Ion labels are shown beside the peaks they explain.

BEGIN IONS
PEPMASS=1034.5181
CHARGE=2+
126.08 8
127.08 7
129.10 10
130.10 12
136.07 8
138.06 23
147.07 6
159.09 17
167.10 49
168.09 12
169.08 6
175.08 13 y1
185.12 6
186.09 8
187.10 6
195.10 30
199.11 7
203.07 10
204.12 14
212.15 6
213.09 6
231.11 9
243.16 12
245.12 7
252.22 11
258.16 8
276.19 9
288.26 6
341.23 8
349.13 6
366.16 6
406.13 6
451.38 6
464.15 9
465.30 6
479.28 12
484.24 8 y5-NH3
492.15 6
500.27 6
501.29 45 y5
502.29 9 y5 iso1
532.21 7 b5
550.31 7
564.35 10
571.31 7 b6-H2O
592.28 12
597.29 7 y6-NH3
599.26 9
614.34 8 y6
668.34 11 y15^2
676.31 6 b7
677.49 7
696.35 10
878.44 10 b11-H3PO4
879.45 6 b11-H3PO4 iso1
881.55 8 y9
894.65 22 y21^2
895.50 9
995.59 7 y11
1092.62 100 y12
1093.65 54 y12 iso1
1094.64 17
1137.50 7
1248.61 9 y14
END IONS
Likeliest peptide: LS[Phospho]PPGGSGSGVPGGGPLLPTAGR (strong)
Explained intensity: 42%
Bond coverage: 11 of 22
From protein: Neuroligin-2 (Nlgn2, Q69ZK9)
Organism: Mus musculus

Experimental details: Sample species: Mus musculus. Instrument = Orbitrap Fusion Lumos. Fragment m/z values are accurate only to about 0.5.